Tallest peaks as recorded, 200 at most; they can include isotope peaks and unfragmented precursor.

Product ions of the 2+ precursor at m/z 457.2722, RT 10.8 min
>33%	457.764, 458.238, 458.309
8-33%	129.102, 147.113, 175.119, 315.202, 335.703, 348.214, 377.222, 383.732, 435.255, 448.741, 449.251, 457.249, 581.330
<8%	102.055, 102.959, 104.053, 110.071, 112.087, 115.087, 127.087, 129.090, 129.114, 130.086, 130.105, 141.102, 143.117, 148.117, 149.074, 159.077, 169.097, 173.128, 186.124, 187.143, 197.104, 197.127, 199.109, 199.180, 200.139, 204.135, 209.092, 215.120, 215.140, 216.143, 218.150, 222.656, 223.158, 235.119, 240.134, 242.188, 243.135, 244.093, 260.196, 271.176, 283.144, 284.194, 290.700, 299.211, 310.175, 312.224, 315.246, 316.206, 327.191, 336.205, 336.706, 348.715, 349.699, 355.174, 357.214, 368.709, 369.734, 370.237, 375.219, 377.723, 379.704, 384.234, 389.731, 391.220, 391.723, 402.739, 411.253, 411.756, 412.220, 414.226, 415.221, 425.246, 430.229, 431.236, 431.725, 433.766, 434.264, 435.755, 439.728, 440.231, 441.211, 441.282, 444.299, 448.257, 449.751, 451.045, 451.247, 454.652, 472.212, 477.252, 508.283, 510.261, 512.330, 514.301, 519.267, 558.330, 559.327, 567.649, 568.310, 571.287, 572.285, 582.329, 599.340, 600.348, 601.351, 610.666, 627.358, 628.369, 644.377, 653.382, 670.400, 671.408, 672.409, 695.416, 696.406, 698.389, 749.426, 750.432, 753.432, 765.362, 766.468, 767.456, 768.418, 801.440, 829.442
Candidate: ELLKDPAK
Probability: 99%
Modified residues: none
Theoretical neutral mass: 912.5280 Da
Precursor error: +2.0 ppm
Protein match: Sulfatase-modifying factor enzyme domain-containing protein (Amuc_1078, B2UR19)
Residues the ladder does not order: E1-L2
Fragment matches: 102.055 is a1; 129.102 is y1-H2O; 130.086 is y1-NH3; 130.105 is y1-H2O isotope; 147.113 is y1; 148.117 is y1 isotope; 200.139 is y2-H2O; 215.140 is a2; 216.143 is a2 isotope; 218.150 is y2; 243.135 is b2; 315.202 is y3; 316.206 is y3 isotope; 357.214 is int(LKD); 412.220 is y4-H2O; 430.229 is y4; 431.236 is y4 isotope; 558.330 is y5; 581.330 is b5-H2O; 582.329 is b5-H2O isotope; 599.340 is b5; 600.348 is b5 isotope; 601.351 is b5 2nd isotope; 671.408 is y6; 672.409 is y6 isotope; 749.426 is b7-H2O; 750.432 is b7-H2O isotope

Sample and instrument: Species of origin: Akkermansia muciniphila ATCC BAA-835. Proteolytic enzyme: trypsin. Setup: Orbitrap Exploris 480, HCD.